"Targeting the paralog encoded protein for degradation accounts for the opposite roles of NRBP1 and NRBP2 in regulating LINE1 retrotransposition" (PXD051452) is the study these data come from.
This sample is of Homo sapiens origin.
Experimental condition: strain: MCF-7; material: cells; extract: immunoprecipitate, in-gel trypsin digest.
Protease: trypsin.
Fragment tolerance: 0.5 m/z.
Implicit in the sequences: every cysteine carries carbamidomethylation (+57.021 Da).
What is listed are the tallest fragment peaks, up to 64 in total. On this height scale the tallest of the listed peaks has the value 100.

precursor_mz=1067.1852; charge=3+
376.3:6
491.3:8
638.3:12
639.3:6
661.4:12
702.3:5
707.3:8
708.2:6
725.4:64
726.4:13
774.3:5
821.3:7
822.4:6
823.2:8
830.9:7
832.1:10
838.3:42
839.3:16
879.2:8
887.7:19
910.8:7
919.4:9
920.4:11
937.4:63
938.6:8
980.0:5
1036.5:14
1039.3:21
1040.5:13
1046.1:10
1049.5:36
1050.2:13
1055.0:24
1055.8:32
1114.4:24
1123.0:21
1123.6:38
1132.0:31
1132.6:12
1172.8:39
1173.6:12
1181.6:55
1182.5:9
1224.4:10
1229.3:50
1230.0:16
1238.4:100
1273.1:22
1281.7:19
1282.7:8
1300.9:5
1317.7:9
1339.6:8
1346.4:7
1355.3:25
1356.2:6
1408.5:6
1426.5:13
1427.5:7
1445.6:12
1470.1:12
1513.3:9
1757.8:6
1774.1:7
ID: QLYEEEIRE(me)LQSQISDTSVVLSM(ox)DNSR
Assignment confidence: very low, 35%
Other contenders: QLYE(me)EEIRELQSQISDTSVVLSM(ox)DNSR (very low, 15%); QLYEE(me)EIRELQSQISDTSVVLSM(ox)DNSR (very low, 15%); QLYEEE(me)IRELQSQISDTSVVLSM(ox)DNSR (very low, 15%)
Too few site-determining ions to place the modification firmly.
Measured neutral mass: 3198.534 Da
Explained peaks (best match):
ion	m/z
y(3)	376.3
y(4)	491.3
y(5)	638.3
y(5) M+1	639.3
y(6)-H2O	707.3
y(6)	725.4
y(6) M+1	726.4
b(6)-H2O	774.3
y(7)-NH3	821.3
b(13)(2+)	830.9
y(7)	838.3
y(7) M+1	839.3
b(14)(2+)	887.7
y(8)-H2O	919.4
y(8)-NH3	920.4
y(8)	937.4
y(9)	1036.5
b(17)(2+)	1039.3
b(19)-H2O(2+)	1123.0
y(10)	1123.6
b(19)(2+)	1132.0
b(20)-H2O(2+)	1172.8
b(20)(2+)	1181.6
y(11)	1224.4
b(21)-H2O(2+)	1229.3
b(21)(2+)	1238.4
b(22)-NH3(2+) or b(22)-H2O(2+)	1273.1
b(22)(2+)	1281.7
b(10)	1317.7
y(12)	1339.6
b(23)-H2O(2+)	1346.4
b(23)(2+)	1355.3
y(13)-H2O	1408.5
y(13)	1426.5
y(13) M+1	1427.5
b(11)	1445.6
b(25)(2+)	1470.1
b(26)(2+)	1513.3
b(14)	1774.1